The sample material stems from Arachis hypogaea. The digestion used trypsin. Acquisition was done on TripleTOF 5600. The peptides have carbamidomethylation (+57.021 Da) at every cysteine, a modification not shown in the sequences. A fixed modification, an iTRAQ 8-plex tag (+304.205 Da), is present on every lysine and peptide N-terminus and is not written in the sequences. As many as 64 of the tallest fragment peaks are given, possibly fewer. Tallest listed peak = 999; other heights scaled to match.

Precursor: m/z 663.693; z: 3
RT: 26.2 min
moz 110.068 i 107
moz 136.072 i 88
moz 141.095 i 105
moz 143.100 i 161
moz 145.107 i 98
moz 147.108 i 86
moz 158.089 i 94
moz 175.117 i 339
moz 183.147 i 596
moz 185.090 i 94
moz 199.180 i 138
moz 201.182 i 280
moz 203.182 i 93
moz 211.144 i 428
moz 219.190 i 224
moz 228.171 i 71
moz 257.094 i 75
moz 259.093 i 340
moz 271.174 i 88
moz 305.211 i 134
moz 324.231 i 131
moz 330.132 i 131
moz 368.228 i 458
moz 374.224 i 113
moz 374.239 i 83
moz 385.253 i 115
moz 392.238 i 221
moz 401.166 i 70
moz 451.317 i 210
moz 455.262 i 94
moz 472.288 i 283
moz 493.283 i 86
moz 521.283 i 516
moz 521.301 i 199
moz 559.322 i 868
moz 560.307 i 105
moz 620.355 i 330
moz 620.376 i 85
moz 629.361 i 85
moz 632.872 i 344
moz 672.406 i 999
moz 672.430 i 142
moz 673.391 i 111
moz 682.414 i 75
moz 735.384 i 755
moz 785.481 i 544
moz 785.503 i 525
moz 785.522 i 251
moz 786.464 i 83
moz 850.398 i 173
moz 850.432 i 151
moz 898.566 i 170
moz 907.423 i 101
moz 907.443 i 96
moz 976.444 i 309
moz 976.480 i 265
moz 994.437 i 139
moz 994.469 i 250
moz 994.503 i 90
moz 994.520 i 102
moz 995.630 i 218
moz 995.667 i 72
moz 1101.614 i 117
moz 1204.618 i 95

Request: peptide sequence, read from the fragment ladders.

With m/z 663.693 and charge 3+, the precursor has a neutral mass of 1988.057 Da.

Starting from water plus a proton (19.018), the y series reads from the C-terminus:
y1 175.117: +156.099 = R
y3 385.253: +210.136 = perhaps L/I + P (order unknown)
y4 472.288: +87.035 = S
y5 559.322: +87.034 = S
y6 672.406: +113.084 = L/I
y7 785.481: +113.075 = L/I
y8 898.566: +113.085 = L/I
y9 995.630: +97.064 = P
From the final y ion to the whole peptide (MH+): 993.43 = an unread stretch

b fragments, read from the N-terminus, starting with one proton (1.007):
b1 392.238: +391.231 = S with the terminal +304.21
b2 521.283: +129.045 = E
b3 620.355: +99.072 = V
b4 735.384: +115.029 = D
b5 850.398: +115.014 = a gap consistent with D
b6 907.423: +57.025 = G
b7 994.469: +87.046 = S
b9 1204.618: +210.149 = perhaps L/I + P (order unknown)

Sequence with mass gaps: SEVD[115.014]GSPLLLSS[210.136]R. Any L could be I.

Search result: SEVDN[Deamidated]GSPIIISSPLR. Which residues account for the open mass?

115.014: N[Deamidated], 115.027 by calculation
210.136: PL, 210.137 by calculation
The peptide's calculated mass is 1988.073 Da.

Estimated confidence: 0.99
Ion assignments:
158.089	y1-NH3
175.117	y1
183.147	internal PI-CO
185.090	internal SP
211.144	internal PI
271.174	y2-NH3
305.211	cleaved tag
368.228	y3-NH3
385.253	y3
392.238	b1
455.262	y4-NH3
472.288	y4
493.283	a2
521.283	b2
559.322	y5
620.355	b3
672.406	y6
735.384	b4
785.481	y7
850.398	b5
898.566	y8
907.423	b6
976.444	b7-H2O
994.469	b7
995.630	y9
1204.618	b9